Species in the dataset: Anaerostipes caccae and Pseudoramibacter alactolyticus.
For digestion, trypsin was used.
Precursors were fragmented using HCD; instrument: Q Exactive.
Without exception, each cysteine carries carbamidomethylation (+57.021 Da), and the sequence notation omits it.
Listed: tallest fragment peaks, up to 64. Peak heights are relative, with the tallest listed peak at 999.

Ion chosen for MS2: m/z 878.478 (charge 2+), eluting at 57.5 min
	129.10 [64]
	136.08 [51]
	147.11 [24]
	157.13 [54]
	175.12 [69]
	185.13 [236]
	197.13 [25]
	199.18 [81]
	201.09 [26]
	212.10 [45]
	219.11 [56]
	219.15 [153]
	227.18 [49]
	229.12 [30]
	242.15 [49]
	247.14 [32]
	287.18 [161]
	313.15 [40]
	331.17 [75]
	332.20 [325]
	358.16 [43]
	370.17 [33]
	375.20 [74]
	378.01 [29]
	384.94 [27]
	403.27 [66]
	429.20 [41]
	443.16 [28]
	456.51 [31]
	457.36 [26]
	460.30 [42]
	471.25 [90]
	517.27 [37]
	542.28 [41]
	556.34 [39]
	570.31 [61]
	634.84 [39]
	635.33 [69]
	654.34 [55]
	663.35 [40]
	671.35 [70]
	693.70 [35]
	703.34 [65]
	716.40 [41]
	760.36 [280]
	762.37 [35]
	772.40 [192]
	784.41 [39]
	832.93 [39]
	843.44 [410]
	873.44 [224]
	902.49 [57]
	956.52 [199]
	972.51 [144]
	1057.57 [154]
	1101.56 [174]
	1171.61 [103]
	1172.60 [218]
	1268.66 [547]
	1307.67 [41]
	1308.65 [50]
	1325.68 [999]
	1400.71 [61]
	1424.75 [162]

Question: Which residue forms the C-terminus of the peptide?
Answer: Residue: arginine (R).

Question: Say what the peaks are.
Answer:
y1 +R	175.12
y4 +TFF	570.31
y5 +T	671.35
y6 +T	772.40
y7 +A	843.44
y8 +L	956.52
y9 +T	1057.57
y10 +N	1171.61
y11 +P	1268.66
y11^2	634.84
y12 +G	1325.68
y12^2	663.35
y13 +V	1424.75
b2 +IA	185.13
b3 +F	332.20
y12-H2O	1307.67
y12-NH3	1308.65
y12-H2O^2	654.34
a2	157.13
int PN	212.10
int AF	219.11
int FV-CO	219.15
int FV	247.14
int PNT	313.15
int GPNT	370.17
int AFVG	375.20

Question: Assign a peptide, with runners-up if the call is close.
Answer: IAFVGPNTLATTTFFR
Match confidence: 0.99
Also possible: -

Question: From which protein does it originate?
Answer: ABC transporter, ATP-binding protein (ANACAC_03662, B0MJ57, Anaerostipes caccae), residues 348 to 363.

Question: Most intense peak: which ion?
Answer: m/z 1325.68, ion y12, the last 12 residues (GPNTLATTTFFR), charge 1+.